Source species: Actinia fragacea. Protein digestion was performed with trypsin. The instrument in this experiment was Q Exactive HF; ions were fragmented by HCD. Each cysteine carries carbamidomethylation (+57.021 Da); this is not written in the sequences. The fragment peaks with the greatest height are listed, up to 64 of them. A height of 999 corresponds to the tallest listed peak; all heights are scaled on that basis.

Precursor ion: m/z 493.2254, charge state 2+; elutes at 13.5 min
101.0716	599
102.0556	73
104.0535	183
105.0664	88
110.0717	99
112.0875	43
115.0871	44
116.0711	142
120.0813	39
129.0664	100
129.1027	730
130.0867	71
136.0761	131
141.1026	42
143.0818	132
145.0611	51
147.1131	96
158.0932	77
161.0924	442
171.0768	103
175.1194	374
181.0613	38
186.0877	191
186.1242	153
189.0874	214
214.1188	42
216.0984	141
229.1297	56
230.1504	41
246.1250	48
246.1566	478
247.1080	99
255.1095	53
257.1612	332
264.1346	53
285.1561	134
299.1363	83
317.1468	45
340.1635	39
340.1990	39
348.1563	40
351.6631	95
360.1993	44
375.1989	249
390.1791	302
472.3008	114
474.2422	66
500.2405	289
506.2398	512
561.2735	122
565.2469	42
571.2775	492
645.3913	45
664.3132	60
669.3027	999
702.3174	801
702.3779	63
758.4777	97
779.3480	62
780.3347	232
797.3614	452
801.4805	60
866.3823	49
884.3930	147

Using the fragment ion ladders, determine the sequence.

Precursor (2+) at m/z 493.2254: neutral mass 984.436 Da.

From a start of water plus a proton (19.018), the y ions read from the C-terminal end:
y1 175.1194: +156.1016 = R
y2 246.1566: +71.0372 = A
y3 375.1989: +129.0423 = E
y4 506.2398: +131.0409 = M
y5 669.3027: +163.0629 = Y
y6 797.3614: +128.0587 = Q
y7 884.3930: +87.0316 = S
Step from the final y ion to the whole peptide (MH+): 101.05 = T

b series (read from the N-terminus; start 1.007, a proton):
b2 189.0874: +188.0801 = a gap that could be G + M, or S + T
b3 317.1468: +128.0594 = Q

The assignment is TSQYMEAR, and calculation gives its mass as 984.433 Da.

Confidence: secure
Assigned peaks:
immonium Q: 101.0716
immonium E: 102.0556
immonium M: 104.0535
immonium R-17: 112.0875
immonium Y: 136.0761
y1-17: 158.0932
a2: 161.0924
b2-18: 171.0768
y1: 175.1194
b2: 189.0874
int(SQ): 216.0984
y2-17: 229.1297
y2: 246.1566
b3-18: 299.1363
b3: 317.1468
y3: 375.1989
y6-18^2+: 390.1791
y4: 506.2398
y5: 669.3027
y6-18: 779.3480
y6-17: 780.3347
y6: 797.3614
y7-18: 866.3823
y7: 884.3930